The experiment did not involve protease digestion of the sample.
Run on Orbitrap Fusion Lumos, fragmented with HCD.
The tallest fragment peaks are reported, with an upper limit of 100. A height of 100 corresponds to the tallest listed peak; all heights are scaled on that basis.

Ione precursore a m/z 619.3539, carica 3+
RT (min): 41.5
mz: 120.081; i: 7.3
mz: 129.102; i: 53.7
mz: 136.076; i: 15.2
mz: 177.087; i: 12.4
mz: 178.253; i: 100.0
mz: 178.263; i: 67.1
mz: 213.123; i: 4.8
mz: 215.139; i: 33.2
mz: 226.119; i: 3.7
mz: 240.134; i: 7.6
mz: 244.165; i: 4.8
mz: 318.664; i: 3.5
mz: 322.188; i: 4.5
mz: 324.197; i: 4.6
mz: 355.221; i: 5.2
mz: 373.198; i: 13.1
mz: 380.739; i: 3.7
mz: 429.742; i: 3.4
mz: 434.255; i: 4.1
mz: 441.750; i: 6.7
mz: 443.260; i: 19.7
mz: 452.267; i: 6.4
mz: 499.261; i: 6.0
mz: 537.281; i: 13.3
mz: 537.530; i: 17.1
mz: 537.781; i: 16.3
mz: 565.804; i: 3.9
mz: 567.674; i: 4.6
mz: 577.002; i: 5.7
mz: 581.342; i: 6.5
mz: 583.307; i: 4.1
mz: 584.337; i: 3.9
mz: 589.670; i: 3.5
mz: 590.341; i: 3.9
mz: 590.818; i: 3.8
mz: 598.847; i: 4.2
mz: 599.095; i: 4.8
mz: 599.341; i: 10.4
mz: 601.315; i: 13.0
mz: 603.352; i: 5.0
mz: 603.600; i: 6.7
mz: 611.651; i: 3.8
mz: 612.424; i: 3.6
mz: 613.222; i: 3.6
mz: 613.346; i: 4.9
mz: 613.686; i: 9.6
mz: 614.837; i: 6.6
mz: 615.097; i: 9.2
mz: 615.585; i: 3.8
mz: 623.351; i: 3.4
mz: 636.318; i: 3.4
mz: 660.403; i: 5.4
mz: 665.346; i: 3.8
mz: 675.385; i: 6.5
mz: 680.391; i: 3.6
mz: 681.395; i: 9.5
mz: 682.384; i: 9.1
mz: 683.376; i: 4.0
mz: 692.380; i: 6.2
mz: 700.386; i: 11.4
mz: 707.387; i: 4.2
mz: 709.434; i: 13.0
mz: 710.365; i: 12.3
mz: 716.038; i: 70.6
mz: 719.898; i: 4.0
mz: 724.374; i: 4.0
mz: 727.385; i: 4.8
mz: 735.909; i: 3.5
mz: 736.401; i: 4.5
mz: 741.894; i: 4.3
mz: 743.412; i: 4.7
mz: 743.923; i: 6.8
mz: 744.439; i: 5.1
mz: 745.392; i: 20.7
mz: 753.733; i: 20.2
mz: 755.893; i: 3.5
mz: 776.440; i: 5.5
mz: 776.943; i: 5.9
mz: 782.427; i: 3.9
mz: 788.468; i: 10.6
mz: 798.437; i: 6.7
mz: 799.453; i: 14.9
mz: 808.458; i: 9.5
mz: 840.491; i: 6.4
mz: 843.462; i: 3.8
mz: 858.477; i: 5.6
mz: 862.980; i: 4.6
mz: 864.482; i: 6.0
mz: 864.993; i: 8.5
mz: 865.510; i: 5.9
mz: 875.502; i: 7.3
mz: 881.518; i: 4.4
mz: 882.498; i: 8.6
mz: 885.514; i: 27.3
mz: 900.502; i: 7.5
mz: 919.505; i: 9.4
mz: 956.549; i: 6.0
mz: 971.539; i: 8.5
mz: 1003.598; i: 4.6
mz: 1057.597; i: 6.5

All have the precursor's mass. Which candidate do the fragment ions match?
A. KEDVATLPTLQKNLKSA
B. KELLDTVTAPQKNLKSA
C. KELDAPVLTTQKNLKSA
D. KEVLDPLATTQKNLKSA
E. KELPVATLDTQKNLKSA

Best fit: B
Matched fragment ions of the b and y series: 7 for A, 17 for B, 8 for C, 8 for D and 8 for E.

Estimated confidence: high
Labelled peaks:
- y2, 177.087
- b2-H2O, 240.134
- y8-H2O++, 434.255
- b8-H2O++, 441.750
- y8++, 443.260
- int. PQKNL, 581.342
- b5, 599.341
- precursor-H2O+++, 613.346
- y6, 660.403
- b6, 700.386
- int. PQKNLK, 709.434
- b13++, 719.898
- y14++, 743.412
- b14++, 776.440
- b14++ M+1, 776.943
- b7-NH3, 782.427
- y7, 788.468
- b7, 799.453
- b15++, 840.491
- y16++, 864.482
- b8-H2O, 882.498
- y8, 885.514
- b8, 900.502
- y9, 956.549
- b9, 971.539
- y10, 1057.597